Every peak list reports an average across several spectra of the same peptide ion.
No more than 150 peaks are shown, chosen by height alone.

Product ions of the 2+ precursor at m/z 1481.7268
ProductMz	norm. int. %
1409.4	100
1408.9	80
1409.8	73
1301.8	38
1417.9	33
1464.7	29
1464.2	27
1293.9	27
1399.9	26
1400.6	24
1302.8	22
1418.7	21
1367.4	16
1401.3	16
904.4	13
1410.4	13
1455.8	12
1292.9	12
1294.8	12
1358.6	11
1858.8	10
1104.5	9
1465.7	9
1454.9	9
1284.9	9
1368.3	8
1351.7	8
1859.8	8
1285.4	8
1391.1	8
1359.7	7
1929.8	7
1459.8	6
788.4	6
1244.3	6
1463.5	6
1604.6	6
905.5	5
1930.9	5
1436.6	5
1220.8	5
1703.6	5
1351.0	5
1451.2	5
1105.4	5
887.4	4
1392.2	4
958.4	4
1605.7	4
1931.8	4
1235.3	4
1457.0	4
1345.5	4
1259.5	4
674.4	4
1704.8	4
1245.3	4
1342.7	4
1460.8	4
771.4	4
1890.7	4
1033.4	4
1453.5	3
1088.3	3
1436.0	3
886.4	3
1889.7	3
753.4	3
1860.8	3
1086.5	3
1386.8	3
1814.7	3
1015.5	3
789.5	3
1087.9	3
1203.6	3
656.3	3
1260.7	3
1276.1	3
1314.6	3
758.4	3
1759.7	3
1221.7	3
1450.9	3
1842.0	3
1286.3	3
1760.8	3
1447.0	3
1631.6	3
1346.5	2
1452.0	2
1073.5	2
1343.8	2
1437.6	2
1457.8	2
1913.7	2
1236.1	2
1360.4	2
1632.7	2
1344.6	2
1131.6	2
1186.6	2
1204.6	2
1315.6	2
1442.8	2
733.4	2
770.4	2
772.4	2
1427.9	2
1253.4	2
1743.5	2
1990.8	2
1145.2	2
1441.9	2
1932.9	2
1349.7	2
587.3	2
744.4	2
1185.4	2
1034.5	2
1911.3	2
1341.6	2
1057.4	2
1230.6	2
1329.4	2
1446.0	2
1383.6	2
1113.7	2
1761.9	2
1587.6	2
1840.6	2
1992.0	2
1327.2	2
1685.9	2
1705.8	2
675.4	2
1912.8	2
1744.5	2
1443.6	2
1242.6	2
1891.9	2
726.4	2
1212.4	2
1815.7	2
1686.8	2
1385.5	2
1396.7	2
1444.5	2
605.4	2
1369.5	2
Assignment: KTFPTVNPSTGEVIC[Carbamidomethyl]QVAEGNKEDVDK (99%)
Theoretical neutral mass: 2961.4390 Da; Intensity explained: 34%; Cleavages seen: 15 of 26
Ion assignments: y_5-H2O at 587.3, b_6-H2O at 656.3, b_6 at 674.4, b_6 isotope at 675.4, y_6 at 733.4, b_7-H2O at 770.4, b_7-NH3 at 771.4, b_7-NH3 isotope at 772.4, b_7 at 788.4, b_7 isotope at 789.5, y_8-H2O at 886.4, y_8-NH3 at 887.4, y_8 at 904.4, y_8 isotope at 905.5, y_9-H2O at 1015.5, y_9 at 1033.4, y_9 isotope at 1034.5, b_10 at 1073.5, y_10-H2O at 1086.5, y_10 at 1104.5, y_10 isotope at 1105.4, y_11 at 1203.6, y_11 isotope at 1204.6, b_12 at 1259.5, b_12 isotope at 1260.7, y_24^2 at 1293.9, b_24^2 at 1301.8, y_12-NH3 at 1314.6, y_12-NH3 isotope at 1315.6, b_13-NH3 at 1341.6, b_13 at 1358.6, b_13 isotope at 1359.7, y_25^2 at 1367.4, b_26^2 or y_26-H2O^2 at 1408.9, y_26^2 at 1417.9, b_16 at 1759.7, b_16 isotope at 1760.8, b_17 at 1858.8, b_17 isotope at 1859.8, b_18 at 1929.8, b_18 isotope at 1930.9, y_18 at 1990.8, y_18 isotope at 1992.0

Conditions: This one is from Rattus norvegicus. Dissociation method: CID. Low-resolution MS/MS; allow 0.5 m/z on fragment masses.